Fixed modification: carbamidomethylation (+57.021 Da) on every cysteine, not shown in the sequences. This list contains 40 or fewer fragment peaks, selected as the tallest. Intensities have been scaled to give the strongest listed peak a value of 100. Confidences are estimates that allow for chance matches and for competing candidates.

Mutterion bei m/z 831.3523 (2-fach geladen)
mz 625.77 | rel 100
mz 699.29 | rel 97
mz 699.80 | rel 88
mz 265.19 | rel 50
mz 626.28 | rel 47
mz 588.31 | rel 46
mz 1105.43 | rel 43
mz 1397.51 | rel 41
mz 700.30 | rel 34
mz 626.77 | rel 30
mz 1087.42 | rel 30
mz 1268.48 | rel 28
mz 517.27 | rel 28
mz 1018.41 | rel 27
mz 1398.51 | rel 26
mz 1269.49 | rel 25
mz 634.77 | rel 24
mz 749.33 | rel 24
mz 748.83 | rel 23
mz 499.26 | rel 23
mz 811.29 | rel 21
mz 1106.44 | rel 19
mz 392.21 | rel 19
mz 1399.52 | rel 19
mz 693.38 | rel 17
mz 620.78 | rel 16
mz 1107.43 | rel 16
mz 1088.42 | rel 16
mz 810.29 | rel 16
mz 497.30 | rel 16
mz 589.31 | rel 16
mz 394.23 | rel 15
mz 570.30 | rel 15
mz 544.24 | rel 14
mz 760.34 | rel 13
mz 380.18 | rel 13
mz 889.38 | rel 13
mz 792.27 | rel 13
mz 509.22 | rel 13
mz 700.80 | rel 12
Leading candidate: TVGCVAGDEESYEVF
Estimated probability: 99%
Modified residues: only the fixed ones | Chemical formula: C71H104N16O28S | Calculated mass: 1660.6927 Da | Mass error: -1.6 ppm | Explained intensity: 45% | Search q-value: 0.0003 | Neutral mass: 1660.690 Da | Termini: one end was not made by the enzyme | Order taken from the database: T1-V5, G7-D8, V14-F15
Ions assigned:
  265.19 y2
  394.23 y3
  517.27 b5
  588.31 b6
  760.34 b8
  889.38 b9
  1018.41 b10
  1105.43 b11
  1268.48 b12
  1397.51 b13
  626.28 y5-H2O
  499.26 b5-H2O
  570.30 b6-H2O
  1087.42 b11-H2O
  589.31 b6+i
  1088.42 b11-H2O+i
  1106.44 b11+i
  1269.49 b12+i
  1398.51 b13+i

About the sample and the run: The sample was obtained from Homo sapiens. Recorded for this sample: material: neural retina; clinical group: healthy (no visual impairment). The peptides come from proteins digested with chymotrypsin. For these measurements the instrument was timsTOF Pro 2. Fragment tolerance: 0.5 m/z.